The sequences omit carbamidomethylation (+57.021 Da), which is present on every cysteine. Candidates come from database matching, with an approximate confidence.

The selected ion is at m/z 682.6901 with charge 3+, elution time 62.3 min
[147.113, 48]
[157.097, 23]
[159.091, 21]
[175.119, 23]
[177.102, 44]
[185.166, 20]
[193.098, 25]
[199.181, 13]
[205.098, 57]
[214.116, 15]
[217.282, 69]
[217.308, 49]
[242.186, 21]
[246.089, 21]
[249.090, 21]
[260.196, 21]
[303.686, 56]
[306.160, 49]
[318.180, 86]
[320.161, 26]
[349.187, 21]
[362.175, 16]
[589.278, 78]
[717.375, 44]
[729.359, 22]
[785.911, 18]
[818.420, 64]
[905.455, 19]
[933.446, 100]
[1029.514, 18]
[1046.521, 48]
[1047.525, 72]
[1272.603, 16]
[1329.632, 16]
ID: GVGYVLKDNASDKYFELK
Estimated confidence: 90%
Modifications: none
Calculated mass: 2045.0470 Da
Matched intensity: 16%
Cleavages seen: 8 of 17
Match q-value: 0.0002
Taxon: Streptococcus mutans
Neutral mass: 2045.048 Da
Fragment ions: y1 147.113; b2 157.097; y12 2+ 729.359; y2-H2O 242.186; y2 260.196; y13 2+ 785.911; y8 1029.514; y11 1329.632; b3 214.116

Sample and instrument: Organism of origin: Streptococcus mutans serotype C. The sample: material: cytoplasmic membrane; medium: Terleckyj defined medium; genotype: wild type. Protease used: trypsin. Data were collected on Q Exactive HF.